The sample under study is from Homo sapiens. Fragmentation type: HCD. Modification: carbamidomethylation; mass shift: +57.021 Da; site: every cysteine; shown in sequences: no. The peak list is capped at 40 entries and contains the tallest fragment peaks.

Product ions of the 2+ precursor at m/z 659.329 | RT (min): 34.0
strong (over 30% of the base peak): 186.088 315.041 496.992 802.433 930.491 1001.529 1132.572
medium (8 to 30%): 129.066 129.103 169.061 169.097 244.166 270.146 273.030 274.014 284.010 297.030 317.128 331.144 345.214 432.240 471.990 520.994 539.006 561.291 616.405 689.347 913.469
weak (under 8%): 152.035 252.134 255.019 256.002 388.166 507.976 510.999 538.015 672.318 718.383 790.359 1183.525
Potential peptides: {"GQMAQLQESTPK": 0.99}
Theoretical neutral mass: 1316.6395 Da | Protein: Protein FAM234B (FAM234B, A2RU67) | Organism: Homo sapiens | Observed mass: 1316.643 Da | Order not fixed by the main ion series: G1-Q2, E8-S9, P11-K12
Peak labels: 186.088 (b2); 1001.529 (y9); 802.433 (y7); 1132.572 (y10); 930.491 (y8); 169.061 (b2-17); 244.166 (y2); 689.347 (y6); 317.128 (b3); 561.291 (y5); 913.469 (y8-17); 129.103 (y1-18); 345.214 (y3); 331.144 (int QMA); 388.166 (b4); 672.318 (y6-17)